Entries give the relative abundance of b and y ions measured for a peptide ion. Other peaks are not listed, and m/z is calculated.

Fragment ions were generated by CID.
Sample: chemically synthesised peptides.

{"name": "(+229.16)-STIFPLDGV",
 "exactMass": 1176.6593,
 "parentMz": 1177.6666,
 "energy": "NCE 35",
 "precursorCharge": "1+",
 "peaks": [[418.250,50,"b2"],[500.271,30,"y5"],[531.334,150,"b3"],[647.340,30,"y6"],[678.402,420,"b4"],[775.455,20,"b5"],[888.539,80,"b6"],[1003.566,999,"b7"],[1060.588,60,"b8"]]}

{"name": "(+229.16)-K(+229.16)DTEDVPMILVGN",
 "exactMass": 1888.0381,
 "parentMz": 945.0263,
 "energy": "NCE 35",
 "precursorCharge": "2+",
 "peaks": [[515.319,10,"y5"],[573.824,100,"b6 2+"],[587.428,10,"b1"],[622.350,40,"b7 2+"],[687.871,220,"b8 2+"],[702.455,60,"b2"],[743.412,70,"y7"],[744.413,739,"b9 2+"],[800.955,999,"b10 2+"],[803.503,10,"b3"],[842.480,40,"y8"],[850.489,470,"b11 2+"],[879.000,120,"b12 2+"],[932.545,10,"b4"],[1047.572,180,"b5"],[1146.641,270,"b6"],[1374.734,30,"b8"],[1487.818,50,"b9"],[1600.902,10,"b10"]]}

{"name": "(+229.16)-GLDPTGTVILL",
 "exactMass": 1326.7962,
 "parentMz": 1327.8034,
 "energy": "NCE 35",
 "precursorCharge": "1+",
 "peaks": [[400.276,30,"b2"],[515.303,979,"b3"],[713.403,70,"b5"],[770.425,50,"b6"],[813.508,110,"y8"],[871.472,230,"b7"],[970.541,549,"b8"],[1083.625,999,"b9"],[1196.709,979,"b10"]]}

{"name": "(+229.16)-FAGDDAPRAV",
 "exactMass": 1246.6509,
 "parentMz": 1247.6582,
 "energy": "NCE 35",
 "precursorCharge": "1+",
 "peaks": [[377.239,10,"b1"],[442.277,100,"y4"],[448.276,20,"b2"],[505.297,20,"b3"],[513.314,999,"y5"],[620.324,150,"b4"],[628.341,490,"y6"],[735.351,420,"b5"],[743.368,10,"y7"],[800.390,20,"y8"],[806.388,180,"b6"],[871.427,40,"y9"],[903.441,10,"b7"],[1059.542,180,"b8"],[1130.579,100,"b9"]]}

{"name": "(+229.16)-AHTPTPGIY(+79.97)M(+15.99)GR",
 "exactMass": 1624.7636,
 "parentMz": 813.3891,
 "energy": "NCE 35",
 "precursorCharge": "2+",
 "peaks": [[232.140,20,"y2"],[301.207,370,"b1"],[379.176,20,"y3"],[417.737,20,"b6 2+"],[438.266,420,"b2"],[446.248,30,"b7 2+"],[495.709,490,"y8 2+"],[502.790,40,"b8 2+"],[539.314,989,"b3"],[544.236,20,"y9 2+"],[622.206,150,"y4"],[624.305,60,"b9 2+"],[636.367,60,"b4"],[663.289,260,"y11 2+"],[697.823,80,"b10 2+"],[726.333,100,"b11 2+"],[735.290,330,"y5"],[737.414,999,"b5"],[792.311,240,"y6"],[834.467,50,"b6"],[889.364,939,"y7"],[891.489,120,"b7"],[990.411,170,"y8"],[1004.573,160,"b8"],[1087.464,949,"y9"],[1188.512,210,"y10"],[1247.602,70,"b9"],[1325.571,180,"y11"],[1394.638,30,"b10"],[1451.659,70,"b11"]]}

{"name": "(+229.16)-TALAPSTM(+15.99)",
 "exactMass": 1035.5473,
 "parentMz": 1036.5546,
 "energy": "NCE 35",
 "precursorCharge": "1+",
 "peaks": [[331.218,40,"b1"],[402.255,150,"b2"],[451.186,80,"y4"],[515.339,400,"b3"],[522.223,30,"y5"],[586.376,999,"b4"],[683.429,20,"b5"],[706.344,20,"y7"],[770.461,70,"b6"],[871.509,210,"b7"]]}

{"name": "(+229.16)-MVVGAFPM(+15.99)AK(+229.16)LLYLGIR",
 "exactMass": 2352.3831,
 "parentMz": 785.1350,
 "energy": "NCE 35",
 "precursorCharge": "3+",
 "peaks": [[460.279,500,"b2"],[760.465,500,"y11 2+"],[834.474,999,"b6"],[898.029,500,"y14 2+"],[947.563,999,"y15 2+"]]}

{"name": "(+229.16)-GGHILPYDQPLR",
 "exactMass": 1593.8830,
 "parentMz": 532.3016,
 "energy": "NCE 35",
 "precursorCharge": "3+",
 "peaks": [[175.119,40,"y1"],[241.140,70,"b3 2+"],[288.203,10,"y2"],[297.682,460,"b4 2+"],[344.213,20,"b2"],[354.224,450,"b5 2+"],[385.256,30,"y3"],[396.206,40,"y6 2+"],[402.750,30,"b6 2+"],[444.732,999,"y7 2+"],[481.272,330,"b3"],[484.282,30,"b7 2+"],[501.274,130,"y8 2+"],[513.314,120,"y4"],[541.795,40,"b8 2+"],[557.816,30,"y9 2+"],[594.356,200,"b4"],[605.825,30,"b9 2+"],[626.346,10,"y10 2+"],[628.341,60,"y5"],[654.857,30,"y11 2+"],[707.440,440,"b5"],[710.893,180,"b11 2+"],[791.405,50,"y6"],[888.457,549,"y7"],[1001.541,20,"y8"]]}

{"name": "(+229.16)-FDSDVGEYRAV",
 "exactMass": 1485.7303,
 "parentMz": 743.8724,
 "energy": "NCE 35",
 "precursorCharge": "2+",
 "peaks": [[345.224,10,"y3"],[377.239,40,"b1"],[492.266,270,"b2"],[508.288,370,"y4"],[579.298,20,"b3"],[649.814,230,"b9 2+"],[685.333,70,"b10 2+"],[694.352,999,"y6"],[793.420,679,"y7"],[850.414,40,"b6"],[908.447,20,"y8"],[979.457,410,"b7"],[995.479,250,"y9"],[1110.506,50,"y10"],[1142.520,30,"b8"]]}

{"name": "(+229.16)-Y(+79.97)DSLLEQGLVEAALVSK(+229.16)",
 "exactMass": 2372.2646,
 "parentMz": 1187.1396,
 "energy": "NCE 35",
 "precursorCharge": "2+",
 "peaks": [[376.276,350,"y1"],[463.308,340,"y2"],[473.200,120,"b1"],[562.376,200,"y3"],[579.868,20,"y9 2+"],[588.227,420,"b2"],[608.379,60,"y10 2+"],[672.408,10,"y11 2+"],[675.460,210,"y4"],[746.497,220,"y5"],[788.343,170,"b4"],[793.472,40,"y13 2+"],[817.534,350,"y6"],[850.014,40,"y14 2+"],[893.530,140,"y15 2+"],[901.427,450,"b5"],[946.577,450,"y7"],[951.043,110,"y16 2+"],[1030.470,490,"b6"],[1045.646,380,"y8"],[1158.729,999,"y9"],[1215.751,519,"y10"],[1328.634,280,"b9"],[1343.810,300,"y11"],[1427.702,360,"b10"],[1472.852,360,"y12"],[1556.745,310,"b11"],[1585.936,130,"y13"],[1627.782,150,"b12"],[1698.819,230,"b13"],[1786.052,330,"y15"],[1811.903,180,"b14"],[1901.079,80,"y16"],[1910.971,210,"b15"],[1998.003,160,"b16"]]}

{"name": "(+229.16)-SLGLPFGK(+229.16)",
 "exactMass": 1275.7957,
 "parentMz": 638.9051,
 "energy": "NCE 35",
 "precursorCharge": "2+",
 "peaks": [[317.202,100,"b1"],[339.213,10,"y4 2+"],[376.276,30,"y1"],[430.286,90,"b2"],[433.297,100,"y2"],[487.308,320,"b3"],[580.366,110,"y3"],[600.392,659,"b4"],[677.418,999,"y4"],[697.445,10,"b5"],[790.502,70,"y5"],[844.513,50,"b6"],[847.524,190,"y6"],[901.534,20,"b7"],[960.608,90,"y7"]]}

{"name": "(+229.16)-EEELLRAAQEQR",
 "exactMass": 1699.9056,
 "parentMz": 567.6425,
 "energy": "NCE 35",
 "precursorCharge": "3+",
 "peaks": [[175.119,20,"y1"],[303.178,320,"y2"],[359.213,30,"b1"],[432.220,10,"y3"],[486.273,20,"y8 2+"],[488.255,50,"b2"],[500.287,100,"b6 2+"],[535.806,140,"b7 2+"],[542.815,230,"y9 2+"],[560.279,20,"y4"],[571.324,20,"b8 2+"],[607.336,100,"y10 2+"],[617.298,120,"b3"],[631.316,50,"y5"],[635.354,130,"b9 2+"],[671.857,50,"y11 2+"],[699.875,999,"b10 2+"],[702.353,90,"y6"],[730.382,80,"b4"],[763.904,220,"b11 2+"],[843.466,30,"b5"]]}